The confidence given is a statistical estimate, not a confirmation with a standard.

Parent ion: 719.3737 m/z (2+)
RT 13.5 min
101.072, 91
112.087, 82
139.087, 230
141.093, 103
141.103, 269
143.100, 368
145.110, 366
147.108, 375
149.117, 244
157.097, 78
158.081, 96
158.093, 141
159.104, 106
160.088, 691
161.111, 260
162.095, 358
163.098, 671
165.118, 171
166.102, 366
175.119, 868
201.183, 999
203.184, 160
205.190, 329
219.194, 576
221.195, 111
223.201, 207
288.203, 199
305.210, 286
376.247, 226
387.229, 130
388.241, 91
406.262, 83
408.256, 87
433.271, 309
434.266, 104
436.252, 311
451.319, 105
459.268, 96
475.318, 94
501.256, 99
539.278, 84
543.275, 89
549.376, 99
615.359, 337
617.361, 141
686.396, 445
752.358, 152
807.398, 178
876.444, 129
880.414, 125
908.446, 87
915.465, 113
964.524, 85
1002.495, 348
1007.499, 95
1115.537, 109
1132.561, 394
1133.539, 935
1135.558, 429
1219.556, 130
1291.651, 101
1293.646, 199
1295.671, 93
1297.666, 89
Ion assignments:
175.119 → y1
686.396 → y6
1002.495 → y9
436.252 → b1
305.210 → tag ion
752.358 → b4
158.093 → y1-NH3
880.414 → b5
915.465 → y8
459.268 → y4
101.072 → Imm-Q
408.256 → a1
112.087 → Imm-R-NH3
Candidates:
1. [iTRAQ8plex]-MSNDQVANVR	0.99
Formula: C51[13C]7H100N19[15N]O20S | Mass error: -1.4 ppm | Share of listed intensity explained: 20% | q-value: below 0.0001 | Observed mass: 1436.733 Da | Order taken from the database: N3-D4, A7-V9

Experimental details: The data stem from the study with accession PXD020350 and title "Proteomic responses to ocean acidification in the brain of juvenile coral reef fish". The material is from Acanthochromis polyacanthus. Conditions of this sample: material: whole brain; time: juvenile, 5 weeks old; extract: protein, tryptic peptides, SCX fractionated; mixed channels: control and elevated CO2 (short-term, long-term, inter-generational) for sensitive and tolerant parental phenotypes. The protease used was trypsin. Instrument used: Q Exactive HF.